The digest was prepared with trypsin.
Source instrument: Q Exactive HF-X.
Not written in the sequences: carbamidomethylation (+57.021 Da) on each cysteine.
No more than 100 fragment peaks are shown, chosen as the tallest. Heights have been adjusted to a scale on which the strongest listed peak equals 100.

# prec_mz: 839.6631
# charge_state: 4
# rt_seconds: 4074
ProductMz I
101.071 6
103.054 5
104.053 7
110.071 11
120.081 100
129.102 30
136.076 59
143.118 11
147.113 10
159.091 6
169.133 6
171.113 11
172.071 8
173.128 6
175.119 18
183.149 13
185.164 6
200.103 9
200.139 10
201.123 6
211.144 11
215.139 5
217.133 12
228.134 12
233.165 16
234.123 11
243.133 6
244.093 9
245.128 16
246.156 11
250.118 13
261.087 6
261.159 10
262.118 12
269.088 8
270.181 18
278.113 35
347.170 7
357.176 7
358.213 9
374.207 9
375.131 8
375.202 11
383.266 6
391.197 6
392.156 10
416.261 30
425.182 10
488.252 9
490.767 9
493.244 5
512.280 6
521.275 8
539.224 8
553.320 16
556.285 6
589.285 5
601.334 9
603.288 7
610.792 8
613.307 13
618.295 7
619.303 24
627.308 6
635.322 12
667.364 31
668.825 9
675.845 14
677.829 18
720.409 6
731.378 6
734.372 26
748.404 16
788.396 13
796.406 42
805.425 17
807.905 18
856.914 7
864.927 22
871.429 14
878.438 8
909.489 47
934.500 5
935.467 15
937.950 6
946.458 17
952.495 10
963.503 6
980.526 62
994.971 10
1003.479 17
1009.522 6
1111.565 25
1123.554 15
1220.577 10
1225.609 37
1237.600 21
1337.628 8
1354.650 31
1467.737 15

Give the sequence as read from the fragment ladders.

The precursor at m/z 839.6631 with charge 4+ has a neutral mass of 3354.623 Da.

The y series is read from the C-terminus and starts from water plus a proton (19.018):
y1 175.119: +156.101 = R
y2 246.156: +71.037 = A
y4 416.261: +170.105 = maybe A + V, or G + L/I; order not shown
y5 553.320: +137.059 = H
y6 667.364: +114.044 = N
y7 796.406: +129.042 = E
y8 909.489: +113.083 = L/I
y9 980.526: +71.037 = A
y10 1111.565: +131.039 = M
y11 1225.609: +114.044 = N
y12 1354.650: +129.041 = E
y13 1467.737: +113.087 = L/I
Delta mass, final y ion to intact peptide (MH+): 1887.89 = a gap (residues unknown)

b series read N-terminus first; origin at a proton (1.007):
b2 245.128: +244.121 = maybe F + P, or L/I + M; order not shown
b3 358.213: +113.085 = L/I
b4 521.275: +163.062 = Y
b5 635.322: +114.047 = N
b6 748.404: +113.082 = L/I
b7 805.425: +57.021 = G
b8 952.495: +147.070 = F
b9 1009.522: +57.027 = G
b10 1123.554: +114.032 = N
b11 1237.600: +114.046 = N

The complement of y 1467.737 lies 651.30 from b 1237.600: a gap (residues unknown)

Putting the steps together: [244.121 Da]LYNLGFGNN[651.30 Da]LENMALENH[170.105 Da]AR. This is not a full sequence. Mass does not tell L from I, so L stands for either.

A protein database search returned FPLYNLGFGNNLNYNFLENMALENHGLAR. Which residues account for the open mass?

244.121 Da is FP, whose residues add up to 244.121.
651.30 Da is LNYNF, whose residues add up to 651.302.
170.105 Da is GL, whose residues add up to 170.106.
Peptide mass: 3354.624 Da (calculated).

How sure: fairly high, 95%
Not ruled out: PFLYNLGFGNNLNYNFLENMALENHGLAR (very low, 5%)
Assigned peaks for the leading candidate:
| m/z | ion |
|---|---|
| 104.053 | immonium M |
| 110.071 | immonium H |
| 120.081 | immonium F |
| 136.076 | immonium Y |
| 143.118 | internal LG-28 |
| 171.113 | internal LG |
| 172.071 | internal GN |
| 175.119 | y1 |
| 183.149 | internal PL-28 |
| 200.139 | internal NL-28 |
| 211.144 | internal PL |
| 215.139 | internal LE-28 |
| 217.133 | a2 |
| 228.134 | internal NL |
| 233.165 | internal FL-28 |
| 234.123 | internal NF-28 |
| 243.133 | internal LE |
| 244.093 | internal EN |
| 245.128 | b2 |
| 246.156 | y2 |
| 250.118 | internal YN-28 |
| 261.159 | internal FL |
| 262.118 | internal NF |
| 278.113 | internal YN |
| 357.176 | internal LEN |
| 358.213 | b3 |
| 374.207 | internal PLY |
| 375.131 | internal ENM |
| 375.202 | internal NFL |
| 391.197 | internal LYN |
| 392.156 | internal NYN |
| 416.261 | y4 |
| 425.182 | internal YNF |
| 488.252 | internal PLYN |
| 490.767 | y9^2 |
| 521.275 | b4 |
| 539.224 | internal NYNF |
| 553.320 | y5 |
| 556.285 | y10^2 |
| 601.334 | internal PLYNL |
| 613.307 | y11^2 |
| 618.295 | b5-17 |
| 635.322 | b5 |
| 667.364 | y6 |
| 668.825 | y12-18^2 |
| 677.829 | y12^2 |
| 720.409 | a6 |
| 731.378 | b6-17 |
| 734.372 | y13^2 |
| 748.404 | b6 |
| 788.396 | b7-17 |
| 796.406 | y7 |
| 805.425 | b7 |
| 807.905 | y14^2 |
| 864.927 | y15^2 |
| 909.489 | y8 |
| 935.467 | b8-17 |
| 937.950 | y16-17^2 |
| 946.458 | y16^2 |
| 952.495 | b8 |
| 963.503 | y9-17 |
| 980.526 | y9 |
| 994.971 | y17-17^2 |
| 1003.479 | y17^2 |
| 1009.522 | b9 |
| 1111.565 | y10 |
| 1123.554 | b10 |
| 1220.577 | b11-17 |
| 1225.609 | y11 |
| 1237.600 | b11 |
| 1337.628 | y12-17 |
| 1354.650 | y12 |
| 1467.737 | y13 |